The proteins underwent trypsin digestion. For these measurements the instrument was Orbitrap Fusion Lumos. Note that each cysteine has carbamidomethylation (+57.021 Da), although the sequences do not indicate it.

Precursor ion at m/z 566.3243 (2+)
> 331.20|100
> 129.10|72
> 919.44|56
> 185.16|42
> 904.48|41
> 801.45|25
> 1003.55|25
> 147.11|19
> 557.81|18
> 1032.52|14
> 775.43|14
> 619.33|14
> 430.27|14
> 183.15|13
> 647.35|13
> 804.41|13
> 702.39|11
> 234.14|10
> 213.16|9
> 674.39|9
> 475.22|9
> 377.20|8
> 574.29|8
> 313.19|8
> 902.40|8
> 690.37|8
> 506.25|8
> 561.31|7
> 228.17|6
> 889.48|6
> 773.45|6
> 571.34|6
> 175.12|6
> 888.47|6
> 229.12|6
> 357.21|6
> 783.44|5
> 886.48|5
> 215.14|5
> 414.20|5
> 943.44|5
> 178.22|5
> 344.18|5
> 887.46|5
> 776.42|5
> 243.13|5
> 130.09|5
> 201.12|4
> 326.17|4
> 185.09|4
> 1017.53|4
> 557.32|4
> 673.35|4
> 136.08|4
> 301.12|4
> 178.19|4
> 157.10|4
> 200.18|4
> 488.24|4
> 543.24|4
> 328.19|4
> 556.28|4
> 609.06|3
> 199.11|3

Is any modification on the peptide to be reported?
No, none to report.

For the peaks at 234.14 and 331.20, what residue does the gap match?
The gap amounts to 97.06; the matching residue is proline (P) at residue mass 97.05.

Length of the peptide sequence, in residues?
It contains 10 residues.

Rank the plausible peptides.
KVETLMVPSK 99%

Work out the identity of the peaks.
147.11 -> y1 | 234.14 -> y2 | 331.20 -> y3 | 430.27 -> y4 | 561.31 -> y5 | 674.39 -> y6 | 775.43 -> y7 | 904.48 -> y8 | 1003.55 -> y9 | 228.17 -> b2 | 357.21 -> b3 | 571.34 -> b5 | 702.39 -> b6 | 801.45 -> b7 | 129.10 -> y1-H2O | 130.09 -> y1-NH3 | 313.19 -> y3-H2O | 886.48 -> y8-H2O | 887.46 -> y8-NH3 | 783.44 -> b7-H2O | 200.18 -> a2 | 773.45 -> a7 | 557.32 -> prec-H2O++ | 557.81 -> prec-NH3++ | 157.10 -> int(PS-CO) | 185.09 -> int(PS) | 201.12 -> int(VE-CO) | 215.14 -> int(TL) | 229.12 -> int(VE) | 326.17 -> int(ETL-H2O) | 344.18 -> int(ETL) | 475.22 -> int(ETLM)

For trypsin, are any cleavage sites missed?
The missed-cleavage count is 1, with no cut after K1.

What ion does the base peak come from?
The ion y3 accounts for m/z 331.20: the last 3 residues (PSK), charge 1+.